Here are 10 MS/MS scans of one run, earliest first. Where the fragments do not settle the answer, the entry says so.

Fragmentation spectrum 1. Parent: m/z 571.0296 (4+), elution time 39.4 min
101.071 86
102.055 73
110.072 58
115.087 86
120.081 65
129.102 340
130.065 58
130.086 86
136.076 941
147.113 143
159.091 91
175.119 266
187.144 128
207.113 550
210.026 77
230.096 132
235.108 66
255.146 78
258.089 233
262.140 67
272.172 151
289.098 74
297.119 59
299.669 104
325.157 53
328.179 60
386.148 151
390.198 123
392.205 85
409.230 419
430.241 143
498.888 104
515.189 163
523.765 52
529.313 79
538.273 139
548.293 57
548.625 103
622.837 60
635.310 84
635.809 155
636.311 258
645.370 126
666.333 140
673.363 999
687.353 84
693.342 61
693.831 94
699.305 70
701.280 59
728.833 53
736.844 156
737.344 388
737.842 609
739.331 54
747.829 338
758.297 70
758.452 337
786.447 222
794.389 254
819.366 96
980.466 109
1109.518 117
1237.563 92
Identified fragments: 175.119 y1 +R; 409.230 y3 +PH; 538.273 y4 +E; 666.333 y5 +Q; 794.389 y7 +GA; 980.466 y8 +W; 1109.518 y9 +E; 1237.563 y10 +Q; 699.305 y11++ +C(+57.02); 747.829 y12++ +P; 498.888 y12+++; 430.241 b4; 529.313 b5 +V; 673.363 b7 +SG; 786.447 b8 +I; 392.205 y3-NH3; 325.157 y5-NH3++; 207.113 b4-NH3++; 299.669 b6-H2O++; 328.179 b7-H2O++; 645.370 a7; 758.452 a8; 230.096 int(PC(+57.02)-CO); 258.089 int(PC(+57.02)); 289.098 int(C(+57.02)Q); 386.148 int(PC(+57.02)Q); 515.189 int(PC(+57.02)QE); 758.297 int(PC(+57.02)QEWG); 101.071 imm Q; 102.055 imm E; 110.072 imm H; 159.091 imm W
Sequence: RATTVSGIPC(+57.02)QEWGAQEPHR picked at isotope +1
Match probability: 98%
Molecular formula: C96H150N32O31S; Intensity explained: 55%; Neutral mass: 2280.089 Da (M+1 peak); Stretches of unproven order: R1-T4, S6-G7, G14-A15, P18-H19

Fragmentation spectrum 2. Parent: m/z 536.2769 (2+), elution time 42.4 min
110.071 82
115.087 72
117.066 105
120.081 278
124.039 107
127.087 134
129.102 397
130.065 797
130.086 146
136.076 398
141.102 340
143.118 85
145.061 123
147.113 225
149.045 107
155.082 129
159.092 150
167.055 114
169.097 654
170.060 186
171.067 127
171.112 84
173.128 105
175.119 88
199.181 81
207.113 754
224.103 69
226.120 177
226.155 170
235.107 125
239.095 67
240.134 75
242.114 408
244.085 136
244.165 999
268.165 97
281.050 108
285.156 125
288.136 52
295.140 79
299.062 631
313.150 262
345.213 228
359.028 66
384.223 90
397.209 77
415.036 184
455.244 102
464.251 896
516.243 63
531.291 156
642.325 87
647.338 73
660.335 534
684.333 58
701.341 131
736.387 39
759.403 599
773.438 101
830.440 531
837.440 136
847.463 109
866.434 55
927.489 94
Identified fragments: 147.113 y1 +K; 244.165 y2 +P; 345.213 y3 +T; 531.291 y4 +W; 660.335 y5 +E; 759.403 y6 +V; 830.440 y7 +A; 927.489 y8 +P; 464.251 y8++; 145.061 b2 +SG; 242.114 b3 +P; 313.150 b4 +A; 129.102 y1-H2O; 130.086 y1-NH3; 226.155 y2-H2O; 642.325 y5-H2O; 455.244 y8-H2O++; 224.103 b3-H2O; 295.140 b4-H2O; 117.066 a2; 285.156 a4; 127.087 int(GP-CO); 141.102 int(PA-CO); 143.118 int(AV-CO); 155.082 int(GP); 169.097 int(PA); 171.112 int(AV); 226.120 int(GPA); 268.165 int(PAV); 288.136 int(WT); 397.209 int(PAVE); 516.243 int(VEWT); 684.333 int(PAVEWT); 159.092 imm W
Sequence: SGPAVEWTPK
Match probability: 99%
Molecular formula: C49H74N12O15; Precursor mass error: -0.4 ppm; Intensity explained: 61%; Neutral mass: 1070.539 Da; Stretches of unproven order: S1-G2

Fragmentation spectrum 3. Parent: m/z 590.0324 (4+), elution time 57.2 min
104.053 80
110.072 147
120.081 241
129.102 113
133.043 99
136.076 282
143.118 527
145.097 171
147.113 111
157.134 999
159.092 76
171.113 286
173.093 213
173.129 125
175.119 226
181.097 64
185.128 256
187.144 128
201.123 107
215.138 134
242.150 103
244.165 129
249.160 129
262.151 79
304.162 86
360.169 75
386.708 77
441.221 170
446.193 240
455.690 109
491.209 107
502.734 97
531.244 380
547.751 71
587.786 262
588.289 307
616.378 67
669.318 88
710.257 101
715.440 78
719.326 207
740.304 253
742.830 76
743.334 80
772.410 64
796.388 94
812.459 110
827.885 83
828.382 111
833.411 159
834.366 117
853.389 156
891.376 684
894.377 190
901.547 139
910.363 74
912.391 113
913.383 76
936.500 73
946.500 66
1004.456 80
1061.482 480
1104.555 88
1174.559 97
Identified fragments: 175.119 y1 +R; 304.162 y2 +E; 441.221 y3 +H; 588.289 y4 +F; 719.326 y5 +M; 360.169 y5++; 891.376 y7 +GD; 446.193 y7++; 1004.456 y8 +I; 502.734 y8++; 1061.482 y9 +G; 531.244 y9++; 1174.559 y10 +I; 587.786 y10++; 185.128 b2 +AL; 912.391 b8; 894.377 b8-H2O; 547.751 b10-H2O++; 157.134 a2; 143.118 int(IG-CO); 145.097 int(TA-CO); 171.113 int(IG); 173.093 int(TA); 173.129 int(VT-CO); 201.123 int(VT); 242.150 int(AIG); 104.053 imm M; 110.072 imm H; 120.081 imm F; 133.043 imm C(cam)
Sequence: ALC(+57.02)N(+0.98)HDVTVTAIGIGDMFHER
Match probability: 90%
Molecular formula: C100H157N29O33S2; Precursor mass error: +2.8 ppm; Intensity explained: 66%; Neutral mass: 2356.100 Da; Stretches of unproven order: A1-L2, C3-T8, V9-A11, G15-D16

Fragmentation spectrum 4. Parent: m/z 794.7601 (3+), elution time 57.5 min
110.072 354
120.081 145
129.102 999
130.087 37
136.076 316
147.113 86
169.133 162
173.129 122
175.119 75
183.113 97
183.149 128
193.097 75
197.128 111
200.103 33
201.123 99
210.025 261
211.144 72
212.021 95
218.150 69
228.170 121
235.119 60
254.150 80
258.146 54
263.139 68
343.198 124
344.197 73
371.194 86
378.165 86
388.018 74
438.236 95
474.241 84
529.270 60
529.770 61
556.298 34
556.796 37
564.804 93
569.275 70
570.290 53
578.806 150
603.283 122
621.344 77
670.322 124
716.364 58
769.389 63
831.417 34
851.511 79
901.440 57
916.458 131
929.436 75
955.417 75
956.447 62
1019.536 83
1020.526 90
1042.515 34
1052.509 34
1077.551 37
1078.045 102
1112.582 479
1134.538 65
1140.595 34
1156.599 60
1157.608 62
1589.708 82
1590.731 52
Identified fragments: 147.113 y1 +K; 438.236 y3 +YQ; 569.275 y4 +M; 670.322 y5 +T; 769.389 y6 +V; 916.458 y7 +F; 1112.582 y9 +PV; 556.796 y9++; 1077.551 y18++; 228.170 b2 +VK; 343.198 b3 +D; 1019.536 b9; 1156.599 b10 +H; 578.806 b10++; 129.102 y1-H2O; 130.087 y1-NH3; 258.146 y2-NH3; 211.144 b2-NH3; 570.290 b10-NH3++; 344.197 int(PVF); 378.165 int(DVY); 110.072 imm H; 120.081 imm F; 136.076 imm Y; 1078.045 y18++ iso1; 1157.608 b10 iso1
Sequence: VKDVYVVTDHIPVFVTMYQK picked at isotope +1
Match probability: 99%
Molecular formula: C112H173N25O30S; Intensity explained: 57%; Neutral mass: 2381.258 Da (M+1 peak); Stretches of unproven order: V1-K2, V4-D9, P12-V13, Y18-Q19

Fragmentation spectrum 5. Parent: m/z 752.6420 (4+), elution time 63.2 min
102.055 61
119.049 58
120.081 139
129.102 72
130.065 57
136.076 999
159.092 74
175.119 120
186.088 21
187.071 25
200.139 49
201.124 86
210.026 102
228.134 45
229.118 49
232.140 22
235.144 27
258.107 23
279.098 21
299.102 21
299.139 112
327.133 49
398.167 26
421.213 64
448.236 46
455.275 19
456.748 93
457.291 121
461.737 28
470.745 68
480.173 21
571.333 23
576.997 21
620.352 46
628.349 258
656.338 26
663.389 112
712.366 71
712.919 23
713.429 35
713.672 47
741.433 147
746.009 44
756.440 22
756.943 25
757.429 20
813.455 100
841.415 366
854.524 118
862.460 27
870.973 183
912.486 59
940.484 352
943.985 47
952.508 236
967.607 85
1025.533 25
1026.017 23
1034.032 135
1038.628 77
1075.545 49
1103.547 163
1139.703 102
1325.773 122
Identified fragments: 457.291 y4; 571.333 y5 +N; 628.349 y6 +G; 741.433 y7 +L; 854.524 y8 +L; 967.607 y9 +L; 1038.628 y10 +A; 1139.703 y11 +T; 1325.773 y12 +W; 663.389 y12++; 712.919 y13++ +V; 756.440 y14++ +S; 813.455 y15++ +N; 870.973 y16++ +D; 952.508 y17++ +Y; 1034.032 y18++ +Y; 186.088 b3 +GGA; 455.275 b5 +LR; 712.366 b7 +QE; 841.415 b8 +E; 421.213 b8++; 940.484 b9 +V; 470.745 b9++; 1103.547 b10 +Y; 129.102 y1-H2O; 862.460 y16-NH3++; 943.985 y17-NH3++; 1025.533 y18-NH3++; 461.737 b9-H2O++; 912.486 a9; 201.124 int(EV-CO); 229.118 int(EV); 258.107 int(QE); 279.098 int(YD); 299.139 int(YY-CO); 327.133 int(YY); 480.173 int(YDNS); 102.055 imm E; 136.076 imm Y; 159.092 imm W; 756.943 y14++ iso1
Sequence: GGALRQEEVYYDNSVWTALLLGNPGRK picked at isotope +1
Match probability: 99%
Molecular formula: C134H208N38O41; Intensity explained: 81%; Neutral mass: 3006.539 Da (M+1 peak); Stretches of unproven order: G1-A3, L4-R5, Q6-E7, P24-K27

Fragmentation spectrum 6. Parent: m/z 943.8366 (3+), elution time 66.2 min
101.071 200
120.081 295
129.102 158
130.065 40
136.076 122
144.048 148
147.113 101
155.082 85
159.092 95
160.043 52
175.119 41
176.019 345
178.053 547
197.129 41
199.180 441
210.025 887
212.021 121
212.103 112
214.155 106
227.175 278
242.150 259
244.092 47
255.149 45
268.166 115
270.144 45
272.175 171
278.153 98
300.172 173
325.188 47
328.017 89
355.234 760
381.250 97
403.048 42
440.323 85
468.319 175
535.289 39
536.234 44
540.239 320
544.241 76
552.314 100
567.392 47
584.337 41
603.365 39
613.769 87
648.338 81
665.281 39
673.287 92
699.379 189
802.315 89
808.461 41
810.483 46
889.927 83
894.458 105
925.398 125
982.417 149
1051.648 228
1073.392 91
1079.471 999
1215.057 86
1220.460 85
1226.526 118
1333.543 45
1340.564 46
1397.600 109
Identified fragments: 147.113 y1 +K; 278.153 y2 +M; 536.234 y4 +EE; 665.281 y5 +E; 925.398 y7 +PY; 982.417 y8 +G; 1079.471 y9 +P; 540.239 y9++; 1226.526 y10 +F; 613.769 y10++; 1340.564 y11 +N; 1397.600 y12 +G; 227.175 b2 +II; 355.234 b3 +Q; 468.319 b4 +I; 567.392 b5 +V; 810.483 b7 +DQ; 1051.648 b9 +KL; 603.365 b11++ +PG; 129.102 y1-H2O; 199.180 a2; 440.323 a4; 155.082 int(PG); 214.155 int(IQ-CO); 242.150 int(IQ); 244.092 int(DQ); 268.166 int(LPG); 381.250 int(LPGL); 544.241 int(PGPYE); 552.314 int(PGLLGN); 673.287 int(PGPYEE); 101.071 imm Q; 120.081 imm F; 136.076 imm Y
Sequence: IIQIVDQKLPGLLGNFPGPYEEEMK picked at isotope +1
Match probability: 99%
Molecular formula: C130H206N30O38S; Intensity explained: 60%; Neutral mass: 2828.488 Da (M+1 peak); Stretches of unproven order: D6-Q7, K8-L9, P10-G11, P19-Y20

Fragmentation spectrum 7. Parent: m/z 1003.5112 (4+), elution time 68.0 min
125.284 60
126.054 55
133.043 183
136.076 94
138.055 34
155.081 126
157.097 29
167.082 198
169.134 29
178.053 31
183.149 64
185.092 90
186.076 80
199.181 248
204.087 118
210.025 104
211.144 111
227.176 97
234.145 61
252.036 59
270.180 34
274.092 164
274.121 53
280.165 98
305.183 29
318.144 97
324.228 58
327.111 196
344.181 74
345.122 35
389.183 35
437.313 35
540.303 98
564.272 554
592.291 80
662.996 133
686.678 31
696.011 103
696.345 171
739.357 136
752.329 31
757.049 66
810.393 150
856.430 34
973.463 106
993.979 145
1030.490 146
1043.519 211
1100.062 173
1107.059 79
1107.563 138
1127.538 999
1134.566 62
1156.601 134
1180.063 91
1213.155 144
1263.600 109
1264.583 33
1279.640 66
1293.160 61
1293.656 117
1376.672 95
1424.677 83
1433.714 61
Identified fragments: 234.145 y2 +SK; 305.183 y3 +A; 592.291 y6 +SEA; 739.357 y7 +F; 810.393 y8 +A; 973.463 y9 +Y; 1030.490 y10 +G; 1127.538 y11 +P; 564.272 y11++; 227.176 b2 +II; 324.228 b3 +P; 437.313 b4 +L; 1107.059 b20++; 1156.601 b21++ +V; 1293.160 b23++ +IC(+57.02); 199.181 a2; 155.081 int(PG); 157.097 int(PS-CO); 167.082 int(PS-H2O); 183.149 int(IP-CO); 185.092 int(PS); 211.144 int(IP); 274.121 int(IC(+57.02)); 318.144 int(PGY); 327.111 int(C(+57.02)PS-H2O); 345.122 int(C(+57.02)PS); 389.183 int(PGYA); 540.303 int(PLLTD); 133.043 imm C(cam); 136.076 imm Y; 1107.563 b20++ iso1; 1293.656 b23++ iso1
Sequence: IIPLLTDPANHGLSEEHVFEVIC(+57.02)PSIPGYAFSEAASK picked at isotope +2
Match probability: 90%
Molecular formula: C182H278N44O56S; Intensity explained: 62%; Neutral mass: 4010.016 Da (M+2 peak); Stretches of unproven order: L5-E20, I22-C23, P24-I26, S32-A34, S36-K37

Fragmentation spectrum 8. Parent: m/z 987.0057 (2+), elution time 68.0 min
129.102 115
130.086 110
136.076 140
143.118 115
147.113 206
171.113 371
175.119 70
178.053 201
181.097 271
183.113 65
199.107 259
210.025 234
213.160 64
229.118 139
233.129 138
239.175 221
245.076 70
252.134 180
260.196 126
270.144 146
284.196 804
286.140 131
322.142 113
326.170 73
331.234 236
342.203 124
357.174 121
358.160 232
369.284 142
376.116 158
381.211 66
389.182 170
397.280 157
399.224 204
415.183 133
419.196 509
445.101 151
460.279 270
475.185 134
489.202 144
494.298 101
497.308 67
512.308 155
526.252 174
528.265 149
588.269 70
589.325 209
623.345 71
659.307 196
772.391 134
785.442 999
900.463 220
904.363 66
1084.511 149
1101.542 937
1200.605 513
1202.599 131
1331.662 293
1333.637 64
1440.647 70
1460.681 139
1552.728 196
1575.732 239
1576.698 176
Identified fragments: 147.113 y1 +K; 260.196 y2 +I; 331.234 y3 +A; 460.279 y4 +E; 589.325 y5 +E; 785.442 y7 +PV; 900.463 y8 +D; 1101.542 y10 +NS; 1200.605 y11 +V; 1331.662 y12 +M; 1460.681 y13 +E; 1575.732 y14 +D; 171.113 b2 +LG; 284.196 b3 +I; 397.280 b4 +L; 512.308 b5 +D; 772.391 b7 +EM; 129.102 y1-H2O; 130.086 y1-NH3; 1084.511 y10-NH3; 494.298 b5-H2O; 623.345 b6-H2O; 143.118 a2; 369.284 a4; 229.118 int(LD); 245.076 int(DE); 326.170 int(PVE); 342.203 int(ILD); 358.160 int(LDE); 376.116 int(DEM); 399.224 int(GILD); 475.185 int(DEMV); 489.202 int(LDEM); 526.252 int(PVEEA)
Sequence: LGILDEMVNSDPVEEAIK picked at isotope +1
Match probability: 99%
Molecular formula: C85H142N20O31S; Intensity explained: 64%; Neutral mass: 1971.997 Da (M+1 peak); Stretches of unproven order: L1-G2, N9-S10, P12-V13

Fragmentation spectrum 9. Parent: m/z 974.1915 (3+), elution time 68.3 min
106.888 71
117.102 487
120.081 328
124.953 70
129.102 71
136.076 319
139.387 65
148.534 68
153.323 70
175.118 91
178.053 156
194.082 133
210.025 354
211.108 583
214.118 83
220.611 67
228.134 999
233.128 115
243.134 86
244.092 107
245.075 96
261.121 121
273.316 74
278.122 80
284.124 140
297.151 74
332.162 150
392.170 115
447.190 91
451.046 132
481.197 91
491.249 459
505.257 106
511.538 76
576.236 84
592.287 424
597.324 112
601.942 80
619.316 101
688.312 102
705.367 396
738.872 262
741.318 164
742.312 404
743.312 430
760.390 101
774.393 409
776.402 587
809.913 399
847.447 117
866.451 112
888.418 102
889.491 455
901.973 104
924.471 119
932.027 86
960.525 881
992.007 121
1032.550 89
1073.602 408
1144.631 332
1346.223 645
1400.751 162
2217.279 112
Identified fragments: 175.118 y1 +R; 392.170 y3 +GC(+57.02); 505.257 y4 +L; 592.287 y5 +S; 705.367 y6 +L; 776.402 y7 +A; 889.491 y8 +I; 960.525 y9 +A; 1073.602 y10 +I; 1144.631 y11 +A; 1400.751 y14 +GQA; 1346.223 y28++; 228.134 b2 +VQ; 211.108 b2-NH3; 214.118 int(GGV); 284.124 int(PGE); 597.324 int(PGETVL)
Sequence: VQPGETVLIHSGSGGVGQAAIAIALSLGC(+57.02)R picked at isotope +2
Match probability: 90%
Molecular formula: C125H212N38O40S; Intensity explained: 46%; Neutral mass: 2919.553 Da (M+2 peak); Stretches of unproven order: V1-Q2, P3-V16, G17-A19, G28-C29

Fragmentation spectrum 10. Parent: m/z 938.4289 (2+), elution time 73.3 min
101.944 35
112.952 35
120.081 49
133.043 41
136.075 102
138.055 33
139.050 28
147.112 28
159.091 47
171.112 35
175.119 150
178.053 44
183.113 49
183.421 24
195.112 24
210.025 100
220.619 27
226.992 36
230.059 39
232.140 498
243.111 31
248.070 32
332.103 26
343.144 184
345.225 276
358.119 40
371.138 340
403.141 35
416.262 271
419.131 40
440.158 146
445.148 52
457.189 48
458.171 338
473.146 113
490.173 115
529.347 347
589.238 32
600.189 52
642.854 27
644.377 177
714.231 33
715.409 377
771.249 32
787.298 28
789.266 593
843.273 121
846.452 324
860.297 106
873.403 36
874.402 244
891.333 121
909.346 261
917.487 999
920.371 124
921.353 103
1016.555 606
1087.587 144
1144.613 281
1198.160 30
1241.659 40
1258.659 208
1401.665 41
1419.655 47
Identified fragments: 175.119 y1 +R; 232.140 y2 +G; 345.225 y3 +L; 416.262 y4 +A; 529.347 y5 +L; 644.377 y6 +D; 715.409 y7 +A; 846.452 y8 +M; 917.487 y9 +A; 1016.555 y10 +V; 1087.587 y11 +A; 1144.613 y12 +G; 1258.659 y13 +N; 371.138 b4; 458.171 b5 +S; 789.266 b8 +C(+57.02)NG; 860.297 b9 +A; 1401.665 y14-NH3; 440.158 b5-H2O; 600.189 b6-H2O; 714.231 b7-H2O; 771.249 b8-H2O; 843.273 b9-NH3; 230.059 a3; 343.144 a4; 171.112 int(GL); 243.111 int(NGA); 248.070 int(SC(+57.02)); 332.103 int(C(+57.02)NG); 403.141 int(C(+57.02)NGA); 133.043 imm C(cam)
Sequence: C(+39.99)GGLSC(+57.02)NGAVAMADLALGR
Match probability: 70%
Alternative assignments: something else 30%
Neutral mass: 1874.843 Da

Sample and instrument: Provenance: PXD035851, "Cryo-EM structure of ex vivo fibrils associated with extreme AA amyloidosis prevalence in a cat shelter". The analysed material came from Felis catus. Experimental condition: strain: domestic short hair; material: kidney; health: AA amyloidosis with renal failure; setting: animal shelter. The protein sample was treated with trypsin for digestion. The measurements used Q Exactive as the mass spectrometer and HCD for fragmentation.